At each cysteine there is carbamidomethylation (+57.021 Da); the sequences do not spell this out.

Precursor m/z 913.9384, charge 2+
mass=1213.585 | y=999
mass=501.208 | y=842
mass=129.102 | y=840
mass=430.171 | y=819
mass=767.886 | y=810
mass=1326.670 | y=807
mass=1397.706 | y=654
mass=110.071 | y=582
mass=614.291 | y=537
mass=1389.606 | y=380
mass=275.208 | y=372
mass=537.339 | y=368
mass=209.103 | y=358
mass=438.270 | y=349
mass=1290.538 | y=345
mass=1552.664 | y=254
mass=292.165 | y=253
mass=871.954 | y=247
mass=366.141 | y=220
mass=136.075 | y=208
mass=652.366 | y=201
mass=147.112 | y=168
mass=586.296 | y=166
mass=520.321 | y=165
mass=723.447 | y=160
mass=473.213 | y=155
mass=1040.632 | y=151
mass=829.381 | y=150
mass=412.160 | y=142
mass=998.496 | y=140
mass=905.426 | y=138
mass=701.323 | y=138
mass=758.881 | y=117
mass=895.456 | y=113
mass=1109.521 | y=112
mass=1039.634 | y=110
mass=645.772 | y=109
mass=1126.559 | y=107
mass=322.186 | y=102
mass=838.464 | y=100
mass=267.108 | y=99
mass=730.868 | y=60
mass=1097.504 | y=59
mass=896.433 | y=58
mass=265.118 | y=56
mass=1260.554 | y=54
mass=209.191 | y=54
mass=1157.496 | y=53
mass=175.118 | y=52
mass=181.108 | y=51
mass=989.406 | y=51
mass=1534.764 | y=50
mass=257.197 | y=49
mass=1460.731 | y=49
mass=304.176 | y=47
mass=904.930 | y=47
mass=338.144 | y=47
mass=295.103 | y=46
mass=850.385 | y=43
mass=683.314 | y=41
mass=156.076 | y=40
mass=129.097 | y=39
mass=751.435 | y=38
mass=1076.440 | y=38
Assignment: YEHALSQCSVDVYKK [0.99]
Modifications: only the fixed ones; Share of listed intensity explained: 88%; From protein: Dynactin subunit 1 (DCTN1, Q14203); Position in protein: 670-684; Protein's organism: Homo sapiens; Observed mass: 1825.862 Da; Stretches of unproven order: Y1-E2
Ion assignments:
mass=1213.585 | y=999 | assignment=y10
mass=501.208 | y=842 | assignment=b4
mass=129.102 | y=840 | assignment=y1-H2O
mass=430.171 | y=819 | assignment=b3
mass=767.886 | y=810 | assignment=y13(2+)
mass=1326.670 | y=807 | assignment=y11
mass=1397.706 | y=654 | assignment=y12
mass=110.071 | y=582 | assignment=imm H
mass=614.291 | y=537 | assignment=b5
mass=1389.606 | y=380 | assignment=b12
mass=275.208 | y=372 | assignment=y2
mass=537.339 | y=368 | assignment=y4
mass=209.103 | y=358 | assignment=internal-HA
mass=438.270 | y=349 | assignment=y3
mass=1290.538 | y=345 | assignment=b11
mass=1552.664 | y=254 | assignment=b13
mass=292.165 | y=253 | assignment=internal-YK
mass=871.954 | y=247 | assignment=none
mass=366.141 | y=220 | assignment=none
mass=136.075 | y=208 | assignment=imm Y
mass=652.366 | y=201 | assignment=y5
mass=147.112 | y=168 | assignment=y1
mass=586.296 | y=166 | assignment=a5
mass=520.321 | y=165 | assignment=none
mass=723.447 | y=160 | assignment=none
mass=473.213 | y=155 | assignment=a4
mass=1040.632 | y=151 | assignment=none
mass=829.381 | y=150 | assignment=b7
mass=412.160 | y=142 | assignment=b3-H2O
mass=998.496 | y=140 | assignment=y8
mass=905.426 | y=138 | assignment=parent-NH3(2+)
mass=701.323 | y=138 | assignment=b6
mass=758.881 | y=117 | assignment=y13-H2O(2+)
mass=895.456 | y=113 | assignment=none
mass=1109.521 | y=112 | assignment=y9-NH3
mass=1039.634 | y=110 | assignment=none
mass=645.772 | y=109 | assignment=b11(2+)
mass=1126.559 | y=107 | assignment=y9
mass=322.186 | y=102 | assignment=internal-HAL
mass=838.464 | y=100 | assignment=y7
mass=267.108 | y=99 | assignment=internal-EH
mass=730.868 | y=60 | assignment=none
mass=1097.504 | y=59 | assignment=none
mass=896.433 | y=58 | assignment=none
mass=265.118 | y=56 | assignment=a2
mass=1260.554 | y=54 | assignment=none
mass=209.191 | y=54 | assignment=none
mass=1157.496 | y=53 | assignment=b10-H2O
mass=175.118 | y=52 | assignment=none
mass=181.108 | y=51 | assignment=internal-HA-CO
mass=989.406 | y=51 | assignment=b8
mass=1534.764 | y=50 | assignment=y13
mass=257.197 | y=49 | assignment=y2-H2O
mass=1460.731 | y=49 | assignment=none
mass=304.176 | y=47 | assignment=none
mass=904.930 | y=47 | assignment=parent-H2O(2+)
mass=338.144 | y=47 | assignment=internal-EHA
mass=295.103 | y=46 | assignment=none
mass=850.385 | y=43 | assignment=none
mass=683.314 | y=41 | assignment=b6-H2O
mass=156.076 | y=40 | assignment=none
mass=129.097 | y=39 | assignment=none
mass=751.435 | y=38 | assignment=y6
mass=1076.440 | y=38 | assignment=b9

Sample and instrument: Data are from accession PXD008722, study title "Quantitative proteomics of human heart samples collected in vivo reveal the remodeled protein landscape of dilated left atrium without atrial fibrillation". The sample is from Homo sapiens. Proteins were subjected to digestion with trypsin. Fragment spectra were generated by HCD and measured on Q Exactive.